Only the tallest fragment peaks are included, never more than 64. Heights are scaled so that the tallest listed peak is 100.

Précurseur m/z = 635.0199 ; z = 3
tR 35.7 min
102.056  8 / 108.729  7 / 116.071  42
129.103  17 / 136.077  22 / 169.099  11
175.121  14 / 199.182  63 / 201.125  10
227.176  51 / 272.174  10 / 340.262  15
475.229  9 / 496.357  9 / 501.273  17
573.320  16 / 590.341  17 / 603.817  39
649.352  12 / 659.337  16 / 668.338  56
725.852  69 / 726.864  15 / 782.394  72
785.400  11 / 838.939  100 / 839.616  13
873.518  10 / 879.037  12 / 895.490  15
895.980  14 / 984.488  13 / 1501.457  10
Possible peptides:
1. LLLLDEPFSGLDATSRR: almost certain
Modifications: none
Monoisotopic mass: 1902.0211 Da
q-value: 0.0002
Protein: ABC transporter ATP-binding protein (C3Y92_12455, A0A4P6HLH2)
Position in protein: 435-451
Observed mass: 1902.038 Da
Fragment annotation: 102.06 (Imm-E), 175.12 (y1), 199.18 (a2), 227.18 (b2), 340.26 (b3), 573.32 (y5-NH3), 590.34 (y5), 603.82 (y11^2+), 659.34 (y12-H2O^2+), 668.34 (y12^2+), 725.85 (y13^2+), 782.39 (y14^2+), 838.94 (y15^2+), 895.49 (y16^2+)

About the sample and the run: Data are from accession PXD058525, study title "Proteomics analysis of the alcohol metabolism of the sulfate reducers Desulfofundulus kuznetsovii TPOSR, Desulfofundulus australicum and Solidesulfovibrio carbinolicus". Sample details: material: cells; genotype: wild type; treatment: electron donor: ethanol; dose: 20 mM; medium: sulfate basal medium with cobalt and vitamin B12; time: mid-exponential phase. Proteins were cut into peptides with trypsin. MS instrument: Orbitrap Exploris 480 | fragmentation: HCD.